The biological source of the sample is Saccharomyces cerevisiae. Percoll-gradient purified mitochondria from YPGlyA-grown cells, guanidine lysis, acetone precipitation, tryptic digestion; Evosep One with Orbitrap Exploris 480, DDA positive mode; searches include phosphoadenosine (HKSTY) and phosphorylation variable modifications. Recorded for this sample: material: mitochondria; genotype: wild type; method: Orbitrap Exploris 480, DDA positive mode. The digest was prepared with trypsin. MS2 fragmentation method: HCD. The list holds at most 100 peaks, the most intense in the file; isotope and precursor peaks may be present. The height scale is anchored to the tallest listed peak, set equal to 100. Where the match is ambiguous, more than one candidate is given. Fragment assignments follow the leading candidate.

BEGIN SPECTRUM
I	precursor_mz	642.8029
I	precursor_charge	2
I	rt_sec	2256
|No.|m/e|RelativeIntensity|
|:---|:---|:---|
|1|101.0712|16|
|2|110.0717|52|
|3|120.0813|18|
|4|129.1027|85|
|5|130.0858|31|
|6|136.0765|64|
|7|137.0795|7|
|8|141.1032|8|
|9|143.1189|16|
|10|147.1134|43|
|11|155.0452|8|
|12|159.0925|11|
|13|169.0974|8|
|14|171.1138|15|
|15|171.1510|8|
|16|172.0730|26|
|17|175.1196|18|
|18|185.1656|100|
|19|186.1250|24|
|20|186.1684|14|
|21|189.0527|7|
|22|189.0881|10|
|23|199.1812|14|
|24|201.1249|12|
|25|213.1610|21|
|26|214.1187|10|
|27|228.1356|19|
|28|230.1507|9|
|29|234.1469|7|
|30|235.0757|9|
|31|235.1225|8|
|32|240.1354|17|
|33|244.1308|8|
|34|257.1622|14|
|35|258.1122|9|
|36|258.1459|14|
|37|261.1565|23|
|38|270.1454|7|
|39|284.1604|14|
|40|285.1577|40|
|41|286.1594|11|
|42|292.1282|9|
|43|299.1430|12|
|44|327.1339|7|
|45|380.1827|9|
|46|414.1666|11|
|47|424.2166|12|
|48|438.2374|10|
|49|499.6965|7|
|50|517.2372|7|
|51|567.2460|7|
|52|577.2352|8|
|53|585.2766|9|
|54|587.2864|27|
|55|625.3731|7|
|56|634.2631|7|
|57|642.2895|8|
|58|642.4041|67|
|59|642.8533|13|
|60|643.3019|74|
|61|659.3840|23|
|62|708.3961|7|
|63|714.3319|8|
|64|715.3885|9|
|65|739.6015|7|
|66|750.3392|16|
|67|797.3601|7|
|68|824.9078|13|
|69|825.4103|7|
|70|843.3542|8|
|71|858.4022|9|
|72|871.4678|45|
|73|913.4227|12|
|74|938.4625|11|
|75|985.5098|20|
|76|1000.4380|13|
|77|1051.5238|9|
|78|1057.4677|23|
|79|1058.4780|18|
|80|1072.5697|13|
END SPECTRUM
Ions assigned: 129.1027 (y1-H2O) | 130.0858 (y1-NH3) | 136.0765 (Y immonium) | 137.0795 (Y immonium isotope) | 147.1134 (y1) | 228.1356 (b3) | 240.1354 (int. LGS-H2O) | 244.1308 (y2-NH3) | 257.1622 (a4) | 258.1459 (int. LGS) | 261.1565 (y2) | 285.1577 (b4) | 286.1594 (b4 isotope) | 414.1666 (int. SYY) | 424.2166 (y3) | 517.2372 (b6-H2O) | 577.2352 (int. SYYY) | 587.2864 (y4) | 750.3392 (y5) | 913.4227 (y6) | 1000.4380 (y7) | 1057.4677 (y8) | 1058.4780 (y8 isotope)
Possible sequences: {"GGLGSYYYYNK": "99%"}
Formula: C61H81N13O18
Intensity explained: 36%
Cleavages seen: 8 of 10
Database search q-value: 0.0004
Species: Saccharomyces cerevisiae
Measured neutral mass: 1283.591 Da
Stretches of unproven order: G1-L3